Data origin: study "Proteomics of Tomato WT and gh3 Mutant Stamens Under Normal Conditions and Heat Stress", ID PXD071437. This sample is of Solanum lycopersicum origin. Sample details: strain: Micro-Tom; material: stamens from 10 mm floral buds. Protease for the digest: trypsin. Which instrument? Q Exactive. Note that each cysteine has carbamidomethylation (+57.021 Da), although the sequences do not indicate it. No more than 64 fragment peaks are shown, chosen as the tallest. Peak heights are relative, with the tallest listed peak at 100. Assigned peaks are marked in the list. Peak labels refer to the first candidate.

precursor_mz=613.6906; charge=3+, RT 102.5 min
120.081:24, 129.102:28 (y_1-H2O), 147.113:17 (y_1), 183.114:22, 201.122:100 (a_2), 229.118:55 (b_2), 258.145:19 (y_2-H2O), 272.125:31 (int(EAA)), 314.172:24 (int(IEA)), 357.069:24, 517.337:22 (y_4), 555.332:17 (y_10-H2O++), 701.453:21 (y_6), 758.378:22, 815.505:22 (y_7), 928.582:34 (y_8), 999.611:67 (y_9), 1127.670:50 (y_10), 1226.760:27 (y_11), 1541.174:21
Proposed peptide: LDIEAAVQALNALKLEK
Match probability: 0.99
Also possible: none in contention
Molecular formula: C82H143N21O26; Calculated mass: 1838.0513 Da; Mass error: -0.7 ppm; Matched intensity: 83%; Bond coverage: 9 of 16; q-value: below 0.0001; Organism: Solanum lycopersicum